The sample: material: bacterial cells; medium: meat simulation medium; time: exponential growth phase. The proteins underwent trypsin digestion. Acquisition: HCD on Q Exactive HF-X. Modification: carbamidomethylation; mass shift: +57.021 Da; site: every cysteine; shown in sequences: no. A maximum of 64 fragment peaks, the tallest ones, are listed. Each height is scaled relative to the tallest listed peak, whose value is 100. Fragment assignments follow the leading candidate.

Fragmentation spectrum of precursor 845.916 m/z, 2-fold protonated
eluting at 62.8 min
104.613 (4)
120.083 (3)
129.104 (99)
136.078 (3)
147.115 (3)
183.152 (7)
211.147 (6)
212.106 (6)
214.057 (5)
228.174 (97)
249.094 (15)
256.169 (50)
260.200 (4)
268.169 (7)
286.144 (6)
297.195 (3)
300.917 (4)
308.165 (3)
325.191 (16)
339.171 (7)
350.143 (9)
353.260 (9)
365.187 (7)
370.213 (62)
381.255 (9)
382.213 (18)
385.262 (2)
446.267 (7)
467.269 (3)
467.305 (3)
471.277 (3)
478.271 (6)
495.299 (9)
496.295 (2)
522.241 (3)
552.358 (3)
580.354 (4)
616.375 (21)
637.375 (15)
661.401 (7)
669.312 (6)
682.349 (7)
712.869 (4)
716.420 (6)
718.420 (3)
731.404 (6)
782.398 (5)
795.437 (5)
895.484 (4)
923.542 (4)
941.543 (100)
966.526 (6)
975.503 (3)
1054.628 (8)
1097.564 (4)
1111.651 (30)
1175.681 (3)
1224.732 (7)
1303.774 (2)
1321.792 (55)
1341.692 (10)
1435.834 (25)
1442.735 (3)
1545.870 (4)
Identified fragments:
imm F: 120.083
y1-H2O: 129.104
y1: 147.115
b2: 249.094
b3-CH4SO: 286.144
b3: 350.143
y4: 522.241
y5: 669.312
y12-H2O^2+: 712.869
y6: 782.398
y7: 895.484
y8: 966.526
y9: 1097.564
y11: 1341.692
y12: 1442.735
Top candidate: TM(+15.99)TPFMALIFCNTK - 0.90
Elemental formula: C75H119N17O21S3 | Intensity explained: 21% | Cleavages seen: 9 of 13 | Source protein: DEAD-box ATP-dependent RNA helicase CshB (cshB, A0A1D2K914) | Location: 243-256 | Order not shown by the fragments: T1-M2, P4-F5, C11-T13